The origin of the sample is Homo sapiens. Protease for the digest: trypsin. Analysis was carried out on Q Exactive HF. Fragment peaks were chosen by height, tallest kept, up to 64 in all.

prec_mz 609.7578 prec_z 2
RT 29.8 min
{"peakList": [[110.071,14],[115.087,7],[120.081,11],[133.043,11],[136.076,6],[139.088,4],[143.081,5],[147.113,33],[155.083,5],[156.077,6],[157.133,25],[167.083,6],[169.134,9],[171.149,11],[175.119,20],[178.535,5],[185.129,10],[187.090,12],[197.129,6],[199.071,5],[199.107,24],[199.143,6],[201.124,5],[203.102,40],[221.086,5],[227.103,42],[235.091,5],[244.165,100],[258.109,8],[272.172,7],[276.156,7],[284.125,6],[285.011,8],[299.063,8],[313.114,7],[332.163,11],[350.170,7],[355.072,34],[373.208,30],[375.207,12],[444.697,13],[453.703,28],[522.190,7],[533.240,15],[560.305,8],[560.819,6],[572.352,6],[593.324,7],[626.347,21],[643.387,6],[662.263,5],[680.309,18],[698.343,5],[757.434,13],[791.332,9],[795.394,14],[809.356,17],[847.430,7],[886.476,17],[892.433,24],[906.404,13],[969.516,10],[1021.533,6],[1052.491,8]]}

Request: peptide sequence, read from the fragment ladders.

The 2+ precursor ion, m/z 609.7578, has neutral mass 1217.501 Da.

The y ions, taken from the C-terminus, build up from water plus a proton (19.018):
y1 147.113: +128.095 = K
y2 276.156: +129.043 = E
y3 373.208: +97.052 = P
y4 533.240: +160.032 = C(+57.02)
y5 680.309: +147.069 = F
y6 809.356: +129.047 = E
y7 906.404: +97.048 = P
Difference between MH+ and the last y ion: 312.10 = a gap (residues unknown)

In the b series, reading runs from the N-terminus and begins at a proton (1.007):
b? 199.071: +198.064 = a gap (residues unknown)
b? 313.114: +114.043 = N

Putting the steps together: [gap 198.064]NPEFC(+57.02)PEK. This is not a full sequence.

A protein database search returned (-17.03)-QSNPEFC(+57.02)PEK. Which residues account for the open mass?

198.064 = (-17.03)-QS (calculated 198.064)
Total: 1217.502 Da calculated, 1217.501 Da from the precursor.

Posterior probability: 99%
Peaks accounted for: 147.113 y1, 373.208 y3, 453.703 y7++, 680.309 y5, 809.356 y6, 533.240 y4, 906.404 y7, 444.697 y7-H2O++, 133.043 imm C(cam), 120.081 imm F, 791.332 y6-H2O, 276.156 y2, 313.114 b3, 522.190 b5-NH3, 199.071 b2